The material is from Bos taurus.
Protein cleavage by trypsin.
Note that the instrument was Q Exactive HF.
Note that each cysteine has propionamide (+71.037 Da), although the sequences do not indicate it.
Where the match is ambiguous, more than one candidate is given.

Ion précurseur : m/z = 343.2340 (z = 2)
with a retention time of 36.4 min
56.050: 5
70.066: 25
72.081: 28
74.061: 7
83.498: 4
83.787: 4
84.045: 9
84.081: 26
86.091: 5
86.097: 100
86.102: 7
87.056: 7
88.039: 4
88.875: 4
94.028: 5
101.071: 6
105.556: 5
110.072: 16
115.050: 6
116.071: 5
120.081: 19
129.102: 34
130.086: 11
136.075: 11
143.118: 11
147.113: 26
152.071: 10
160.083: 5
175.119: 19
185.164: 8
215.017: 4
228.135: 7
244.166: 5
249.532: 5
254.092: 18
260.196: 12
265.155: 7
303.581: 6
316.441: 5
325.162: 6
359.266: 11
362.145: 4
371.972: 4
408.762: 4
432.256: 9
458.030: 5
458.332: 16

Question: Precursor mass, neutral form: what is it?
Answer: 684.453 Da, which is the difference m/z − 1.00728 multiplied by 2.

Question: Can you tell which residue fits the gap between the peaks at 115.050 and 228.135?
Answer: Gap 113.085: leucine or isoleucine (L/I), residue mass 113.084.

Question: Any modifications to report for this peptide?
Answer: No, there is none to report.

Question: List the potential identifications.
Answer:
  GGLVVLK	98%

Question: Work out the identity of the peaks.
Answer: 72.081 V immonium | 84.081 K-17 immonium | 86.097 L/I immonium | 87.056 a(2) | 115.050 b(2) | 129.102 y(1)-18 | 130.086 y(1)-17 | 147.113 y(1) | 228.135 b(3) | 260.196 y(2) | 359.266 y(3) | 458.332 y(4)

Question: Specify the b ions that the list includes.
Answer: b2 and b3.

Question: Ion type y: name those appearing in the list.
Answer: y1, y2, y3 and y4.

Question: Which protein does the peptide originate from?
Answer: Polypeptide N-acetylgalactosaminyltransferase (GALNT11, E1BDW8), residues 502 to 508.